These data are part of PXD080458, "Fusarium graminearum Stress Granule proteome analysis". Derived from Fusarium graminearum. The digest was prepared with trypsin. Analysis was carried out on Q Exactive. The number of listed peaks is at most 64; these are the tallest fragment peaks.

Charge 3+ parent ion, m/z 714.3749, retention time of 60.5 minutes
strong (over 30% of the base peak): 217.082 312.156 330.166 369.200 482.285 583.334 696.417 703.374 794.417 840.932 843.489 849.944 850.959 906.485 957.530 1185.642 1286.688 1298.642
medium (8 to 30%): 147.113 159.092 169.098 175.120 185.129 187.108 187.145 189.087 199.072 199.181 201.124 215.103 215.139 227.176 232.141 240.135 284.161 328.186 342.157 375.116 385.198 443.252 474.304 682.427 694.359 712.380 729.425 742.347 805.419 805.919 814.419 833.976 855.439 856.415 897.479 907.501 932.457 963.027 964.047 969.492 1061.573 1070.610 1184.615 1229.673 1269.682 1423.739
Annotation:
* 175.120 = y1 +R
* 232.141 = y2 +G
* 369.200 = y3 +H
* 482.285 = y4 +I
* 583.334 = y5 +T
* 696.417 = y6 +L
* 843.489 = y7 +F
* 957.530 = y8 +N
* 1070.610 = y9 +L
* 1185.642 = y10 +D
* 1286.688 = y11 +T
* 1423.739 = y12 +H
* 712.380 = y12²⁺
* 814.419 = y14²⁺ +GF
* 849.944 = y15²⁺ +A
* 906.485 = y16²⁺ +L
* 963.027 = y17²⁺ +I
* 217.082 = b2 +DT
* 330.166 = b3 +I
* 443.252 = b4 +L
* 855.439 = b8
* 1298.642 = b12
* 703.374 = y12-H2O²⁺
* 805.419 = y14-H2O²⁺
* 840.932 = y15-H2O²⁺
* 897.479 = y16-H2O²⁺
* 199.072 = b2-H2O
* 312.156 = b3-H2O
* 189.087 = a2
* 185.129 = int LA
* 187.145 = int TI-CO
* 199.181 = int IL-CO
* 215.139 = int TI
* 227.176 = int IL
* 342.157 = int GFH
* 805.919 = y14-H2O²⁺ 13C
Rank 1: DTILAGFHTDLNFLTIHGR
Confidence: near certain
Theoretical neutral mass: 2140.1065 Da
Matched intensity: 71%
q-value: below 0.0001
Organism: Gibberella zeae
Order taken from the database: D1-T2, G6-F7